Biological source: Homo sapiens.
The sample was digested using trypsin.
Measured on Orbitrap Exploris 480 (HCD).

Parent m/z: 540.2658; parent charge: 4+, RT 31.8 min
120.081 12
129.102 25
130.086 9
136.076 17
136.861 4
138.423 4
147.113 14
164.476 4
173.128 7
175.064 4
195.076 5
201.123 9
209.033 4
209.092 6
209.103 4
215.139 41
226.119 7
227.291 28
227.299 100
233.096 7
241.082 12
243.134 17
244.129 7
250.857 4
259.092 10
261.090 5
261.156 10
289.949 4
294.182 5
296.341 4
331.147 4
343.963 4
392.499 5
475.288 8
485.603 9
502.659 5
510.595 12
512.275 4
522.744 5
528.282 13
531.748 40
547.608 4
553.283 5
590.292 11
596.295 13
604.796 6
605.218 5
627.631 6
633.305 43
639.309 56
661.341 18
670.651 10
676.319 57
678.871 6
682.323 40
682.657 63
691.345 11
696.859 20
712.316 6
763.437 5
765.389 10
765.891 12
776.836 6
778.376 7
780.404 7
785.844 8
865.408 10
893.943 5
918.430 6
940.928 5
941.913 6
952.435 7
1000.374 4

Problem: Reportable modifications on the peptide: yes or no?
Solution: No, nothing to report.

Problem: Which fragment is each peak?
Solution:
- 120.081: imm. F
- 129.102: y1-H2O+
- 130.086: y1-NH3+
- 147.113: y1+
- 215.139: a2+
- 243.134: b2+
- 244.129: y2-NH3+
- 261.156: y2+
- 475.288: y4+
- 510.595: y13+++
- 553.283: y14+++
- 596.295: y15+++
- 604.796: y10++
- 633.305: b16+++
- 639.309: y16+++
- 661.341: y11++
- 682.323: y17+++
- 682.657: y17+++ iso1
- 696.859: y12++
- 765.389: y13++
- 765.891: y13++ iso1
- 893.943: y15++
- 940.928: b16-NH3++

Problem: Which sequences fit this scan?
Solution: LEEEQHALFARDEDLTNK [almost certain]

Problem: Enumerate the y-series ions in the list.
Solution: y1, y2, y4, y10, y11, y12, y13, y14, y15, y16 and y17.

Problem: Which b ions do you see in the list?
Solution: b2 and b16.

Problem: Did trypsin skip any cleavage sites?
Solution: 1 (after R11).